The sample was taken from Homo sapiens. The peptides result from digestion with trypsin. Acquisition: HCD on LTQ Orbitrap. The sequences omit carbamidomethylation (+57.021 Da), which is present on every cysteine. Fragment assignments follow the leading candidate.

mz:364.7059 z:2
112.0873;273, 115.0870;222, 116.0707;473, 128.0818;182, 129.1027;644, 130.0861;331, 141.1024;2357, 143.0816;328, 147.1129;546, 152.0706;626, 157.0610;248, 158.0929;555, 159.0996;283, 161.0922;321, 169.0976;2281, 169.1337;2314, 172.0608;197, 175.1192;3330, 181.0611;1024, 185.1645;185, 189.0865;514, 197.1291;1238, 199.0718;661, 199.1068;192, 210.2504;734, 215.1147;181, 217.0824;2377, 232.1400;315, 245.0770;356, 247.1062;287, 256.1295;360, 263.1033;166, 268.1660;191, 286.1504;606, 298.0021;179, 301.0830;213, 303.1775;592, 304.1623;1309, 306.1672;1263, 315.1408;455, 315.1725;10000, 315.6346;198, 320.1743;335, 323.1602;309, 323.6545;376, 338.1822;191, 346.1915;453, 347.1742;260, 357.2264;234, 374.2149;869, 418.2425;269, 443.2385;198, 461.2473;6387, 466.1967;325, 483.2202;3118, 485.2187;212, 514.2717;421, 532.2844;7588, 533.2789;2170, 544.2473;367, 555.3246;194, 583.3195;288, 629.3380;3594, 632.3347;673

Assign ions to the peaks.
112.09 (immonium R-17), 115.09 (int. AA-28), 141.10 (int. PA-28), 143.08 (int. AA), 158.09 (y1-17), 169.10 (int. PA), 169.13 (a2), 175.12 (y1), 197.13 (b2), 215.11 (y2-17), 232.14 (y2), 256.13 (int. PAS), 268.17 (b3), 286.15 (y3-17), 303.18 (y3), 306.17 (y7-18^2+), 315.17 (y7^2+), 374.21 (y4), 443.24 (y5-18), 461.25 (y5), 514.27 (y6-18), 532.28 (y6), 629.34 (y7)

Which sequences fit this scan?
{"VPASAAGR": "99%"}

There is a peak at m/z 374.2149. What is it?
m/z 374.2149 is due to y4, that is, the last 4 residues (AAGR), charge 1+.